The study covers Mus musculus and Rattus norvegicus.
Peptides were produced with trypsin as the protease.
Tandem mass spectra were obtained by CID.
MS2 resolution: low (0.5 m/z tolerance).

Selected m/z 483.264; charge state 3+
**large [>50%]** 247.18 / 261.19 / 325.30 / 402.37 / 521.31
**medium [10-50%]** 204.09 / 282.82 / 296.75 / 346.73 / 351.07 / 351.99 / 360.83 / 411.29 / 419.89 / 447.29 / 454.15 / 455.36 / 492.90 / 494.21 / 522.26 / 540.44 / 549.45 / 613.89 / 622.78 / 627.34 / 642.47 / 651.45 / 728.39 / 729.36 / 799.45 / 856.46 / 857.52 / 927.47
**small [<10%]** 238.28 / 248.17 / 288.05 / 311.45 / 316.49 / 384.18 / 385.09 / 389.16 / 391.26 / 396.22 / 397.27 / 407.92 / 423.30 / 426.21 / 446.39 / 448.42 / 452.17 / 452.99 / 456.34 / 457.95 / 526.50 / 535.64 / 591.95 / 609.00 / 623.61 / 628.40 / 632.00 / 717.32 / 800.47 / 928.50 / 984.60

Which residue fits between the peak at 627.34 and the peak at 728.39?
The gap equals 101.05 and corresponds to threonine (T), which has a residue mass of 101.05.

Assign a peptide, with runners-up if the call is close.
#1 LRGGHAGATYIFGK, probability 99%

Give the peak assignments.
204.09 -> y2, 261.19 -> b5²⁺, 296.75 -> b6²⁺, 325.30 -> b7²⁺, 351.07 -> y3, 360.83 -> b8²⁺, 384.18 -> b4, 391.26 -> y7-H2O²⁺, 402.37 -> b9-H2O²⁺, 411.29 -> b9²⁺, 419.89 -> y8-H2O²⁺, 447.29 -> y4-NH3, 455.36 -> y9-H2O²⁺, 492.90 -> b10²⁺, 521.31 -> b5, 522.26 -> b5 iso1, 540.44 -> b11-H2O²⁺, 549.45 -> b11²⁺, 613.89 -> b12-H2O²⁺, 622.78 -> b12²⁺, 627.34 -> y5, 628.40 -> y5 iso1, 642.47 -> b13-H2O²⁺, 651.45 -> b13²⁺, 728.39 -> y6, 729.36 -> y6 iso1, 799.45 -> y7, 800.47 -> y7 iso1, 856.46 -> y8, 927.47 -> y9, 928.50 -> y9 iso1, 984.60 -> b10

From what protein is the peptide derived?
Neurexin-3-beta (Nrxn3, Q8C985, Mus musculus), residues 76 to 89; number of other genes with the same peptide: 1.

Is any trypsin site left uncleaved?
Cleavage did not occur after R2; the total is 1.

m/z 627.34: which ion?
The identity of the m/z 627.34 peak is y5: the last 5 residues (YIFGK), charge 1+.

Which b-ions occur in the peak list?
b4, b5, b6, b7, b8, b9, b10, b11, b12 and b13.